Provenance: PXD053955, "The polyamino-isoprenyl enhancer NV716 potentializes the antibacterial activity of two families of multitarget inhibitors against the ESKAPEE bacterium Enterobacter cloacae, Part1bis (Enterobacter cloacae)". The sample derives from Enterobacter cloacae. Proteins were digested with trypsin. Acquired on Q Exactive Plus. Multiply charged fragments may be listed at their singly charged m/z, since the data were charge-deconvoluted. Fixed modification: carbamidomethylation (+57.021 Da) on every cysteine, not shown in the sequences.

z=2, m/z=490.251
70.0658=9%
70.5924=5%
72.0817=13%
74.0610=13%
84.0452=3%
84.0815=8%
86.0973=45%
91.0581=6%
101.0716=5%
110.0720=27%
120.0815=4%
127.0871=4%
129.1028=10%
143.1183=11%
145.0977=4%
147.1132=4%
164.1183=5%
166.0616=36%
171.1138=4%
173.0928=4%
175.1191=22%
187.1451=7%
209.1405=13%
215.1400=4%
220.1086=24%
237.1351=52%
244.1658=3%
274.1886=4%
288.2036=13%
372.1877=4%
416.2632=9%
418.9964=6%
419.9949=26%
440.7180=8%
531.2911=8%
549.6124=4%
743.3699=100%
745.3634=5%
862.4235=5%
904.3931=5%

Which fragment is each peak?
Imm-P 70.0658 | Imm-V 72.0817 | Imm-Q-NH3 84.0452 | Imm-L/I 86.0973 | Imm-Q 101.0716 | Imm-H 110.0720 | y1 175.1191 | a2 209.1405 | b2 237.1351 | y6^2 372.1877 | y3 416.2632 | y7^2 440.7180 | y4 531.2911 | y6 743.3699 | y7-H2O 862.4235

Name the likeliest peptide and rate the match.
VHPDDLQR
Estimated confidence: firm
Also possible: -

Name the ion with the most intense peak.
Peak at m/z 743.3699, assigned y6: the last 6 residues (PDDLQR), charge 1+.